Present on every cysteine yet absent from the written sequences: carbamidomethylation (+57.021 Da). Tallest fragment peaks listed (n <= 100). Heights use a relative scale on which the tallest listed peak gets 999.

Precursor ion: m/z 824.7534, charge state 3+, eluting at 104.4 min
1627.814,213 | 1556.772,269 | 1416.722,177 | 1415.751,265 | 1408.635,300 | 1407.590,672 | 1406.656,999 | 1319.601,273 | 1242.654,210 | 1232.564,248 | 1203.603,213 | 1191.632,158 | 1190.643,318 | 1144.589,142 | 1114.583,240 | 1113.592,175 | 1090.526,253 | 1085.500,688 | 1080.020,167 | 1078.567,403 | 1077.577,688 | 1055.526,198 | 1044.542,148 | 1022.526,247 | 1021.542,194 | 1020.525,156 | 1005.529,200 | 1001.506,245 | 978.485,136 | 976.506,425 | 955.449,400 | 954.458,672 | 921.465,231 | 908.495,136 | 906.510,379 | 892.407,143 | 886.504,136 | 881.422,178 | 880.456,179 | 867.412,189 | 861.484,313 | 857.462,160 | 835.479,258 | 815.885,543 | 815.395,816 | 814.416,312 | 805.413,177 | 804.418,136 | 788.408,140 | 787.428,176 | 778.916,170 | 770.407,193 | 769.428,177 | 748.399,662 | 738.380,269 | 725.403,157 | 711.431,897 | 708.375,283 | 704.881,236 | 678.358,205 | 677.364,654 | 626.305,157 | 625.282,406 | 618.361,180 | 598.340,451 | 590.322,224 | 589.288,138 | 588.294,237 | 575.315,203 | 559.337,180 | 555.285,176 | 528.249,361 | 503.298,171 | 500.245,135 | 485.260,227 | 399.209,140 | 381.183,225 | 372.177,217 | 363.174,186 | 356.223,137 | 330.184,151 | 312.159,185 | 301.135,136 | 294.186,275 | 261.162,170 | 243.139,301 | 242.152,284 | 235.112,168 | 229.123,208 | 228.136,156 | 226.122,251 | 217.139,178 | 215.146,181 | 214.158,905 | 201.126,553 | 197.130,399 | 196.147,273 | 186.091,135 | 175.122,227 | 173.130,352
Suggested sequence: LSIDAMDVAGEQQLDVEHNLFK, 90%
Elemental formula: C107H170N28O37S
Theoretical neutral mass: 2471.2002 Da
Precursor mass error: +15.4 ppm
Explained intensity: 17%
Bonds covered: 12 of 21
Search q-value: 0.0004
Protein: Endoplasmic reticulum-Golgi intermediate compartment protein 3 (ERGIC3, Q9Y282)
Organism: Homo sapiens
Measured neutral mass: 2471.238 Da
Termini: one end was not made by the enzyme
Peaks accounted for: y2 = 294.186; y4++ = 261.162; y6 = 787.428; y7 = 886.504; y8 = 1001.506; y9 = 1114.583; y10 = 1242.654; y13 = 1556.772; y14 = 1627.814; y14++ = 814.416; y16++ = 921.465; y19++ = 1080.020; b2 = 201.126; y11-NH3++ = 677.364; y14-H2O++ = 805.413; y17-NH3++ = 978.485; b10-H2O = 955.449; a2 = 173.130

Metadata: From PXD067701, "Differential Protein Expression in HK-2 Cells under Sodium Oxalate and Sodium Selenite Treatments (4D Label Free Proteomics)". Sample organism: Homo sapiens. The sample: strain: HK-2; material: cells. Digest: trypsin. Fragment spectra were generated by HCD and measured on Q Exactive.